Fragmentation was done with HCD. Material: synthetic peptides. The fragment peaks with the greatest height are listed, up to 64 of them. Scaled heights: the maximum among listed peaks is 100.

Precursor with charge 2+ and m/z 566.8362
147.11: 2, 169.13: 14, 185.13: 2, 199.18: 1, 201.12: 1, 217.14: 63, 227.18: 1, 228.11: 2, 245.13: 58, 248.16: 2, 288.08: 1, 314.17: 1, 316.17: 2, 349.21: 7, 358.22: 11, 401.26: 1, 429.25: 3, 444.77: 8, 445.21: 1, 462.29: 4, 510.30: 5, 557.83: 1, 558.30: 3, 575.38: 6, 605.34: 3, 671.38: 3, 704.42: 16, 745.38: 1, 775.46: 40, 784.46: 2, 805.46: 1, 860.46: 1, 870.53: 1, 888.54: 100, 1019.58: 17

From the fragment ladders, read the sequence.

Precursor m/z 566.8362, charge 2+, neutral mass 1131.658 Da.

The y ions, taken from the C-terminus, build up from water plus a proton (19.018):
y1 147.11: +128.09 = K
y2 248.16: +101.05 = T
y3 349.21: +101.05 = T
y4 462.29: +113.08 = L/I
y5 575.38: +113.09 = L/I
y6 704.42: +129.04 = E
y7 775.46: +71.04 = A
y8 888.54: +113.08 = L/I
y9 1019.58: +131.04 = M
From the last y ion up to MH+: 113.09 = L/I

From the N-terminus, the b series, with one proton (1.007) as its origin:
b2 245.13: +244.12 = a gap, perhaps F + P, or L/I + M
b3 358.22: +113.09 = L/I
b4 429.25: +71.03 = A
b5 558.30: +129.05 = E
b6 671.38: +113.08 = L/I
b7 784.46: +113.08 = L/I
What remains between the final b ion and the whole peptide (MH+, less water)? 330.19 = a gap, left open

Result: IMLAEILTTK, 1131.657 Da (calculated). The masses do not tell L from I, so that choice is not read from the ladders.

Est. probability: 0.99
Annotated peaks:
- 147.11: y1
- 185.13: int. LA
- 199.18: int. IL-CO
- 217.14: a2
- 227.18: int. IL
- 245.13: b2
- 248.16: y2
- 314.17: int. LAE
- 316.17: int. MLA
- 349.21: y3
- 358.22: b3
- 401.26: a4
- 429.25: b4
- 444.77: y8(2+)
- 445.21: int. MLAE
- 462.29: y4
- 510.30: y9(2+)
- 557.83: prec-H2O(2+)
- 558.30: b5
- 575.38: y5
- 671.38: b6
- 704.42: y6
- 775.46: y7
- 784.46: b7
- 870.53: y8-H2O
- 888.54: y8
- 1019.58: y9